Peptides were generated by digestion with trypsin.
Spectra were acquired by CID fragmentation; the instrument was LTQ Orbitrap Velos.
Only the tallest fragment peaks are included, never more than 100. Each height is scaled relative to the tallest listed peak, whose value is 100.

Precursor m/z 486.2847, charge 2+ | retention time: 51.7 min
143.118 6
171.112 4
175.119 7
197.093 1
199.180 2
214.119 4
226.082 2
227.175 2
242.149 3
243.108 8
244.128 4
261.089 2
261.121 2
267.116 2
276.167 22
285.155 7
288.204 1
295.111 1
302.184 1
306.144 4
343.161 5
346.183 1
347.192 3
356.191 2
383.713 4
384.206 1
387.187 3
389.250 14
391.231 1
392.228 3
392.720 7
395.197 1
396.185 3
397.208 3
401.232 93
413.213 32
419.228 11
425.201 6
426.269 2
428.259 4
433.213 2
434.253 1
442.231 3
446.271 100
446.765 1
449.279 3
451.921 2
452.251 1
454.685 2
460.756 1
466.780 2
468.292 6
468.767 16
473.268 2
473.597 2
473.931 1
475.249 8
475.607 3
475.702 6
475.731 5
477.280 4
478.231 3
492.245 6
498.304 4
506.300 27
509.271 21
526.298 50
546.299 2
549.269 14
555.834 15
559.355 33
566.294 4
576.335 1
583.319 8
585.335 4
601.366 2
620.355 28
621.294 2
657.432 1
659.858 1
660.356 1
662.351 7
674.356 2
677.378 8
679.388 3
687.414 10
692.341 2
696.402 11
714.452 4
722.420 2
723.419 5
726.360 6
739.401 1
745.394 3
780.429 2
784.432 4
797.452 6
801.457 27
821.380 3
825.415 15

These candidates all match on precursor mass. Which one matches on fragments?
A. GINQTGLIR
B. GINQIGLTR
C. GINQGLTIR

The peptide is GINQIGLTR (B). Count of matched b and y ions: 10 for A, 15 for B and 12 for C.

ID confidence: confident
Fragment assignments:
  446.271 y4
  401.232 y7(2+)
  526.298 b5
  559.355 y5
  413.213 b4
  801.457 y7
  276.167 y2
  509.271 b5-NH3
  389.250 y3
  696.402 b7
  687.414 y6
  583.319 b6
  243.108 NQ internal
  392.720 y7-NH3(2+)
  175.119 y1
  285.155 b3
  797.452 b8
  143.118 a2
  498.304 a5
  428.259 y4-H2O
  566.294 b6-NH3
  784.432 y7-NH3
  477.280 parent-H2O(2+)
  171.112 b2
  392.228 y7-H2O(2+)
  242.149 QI internal
  396.185 b4-NH3
  356.191 INQ internal
  780.429 b8-NH3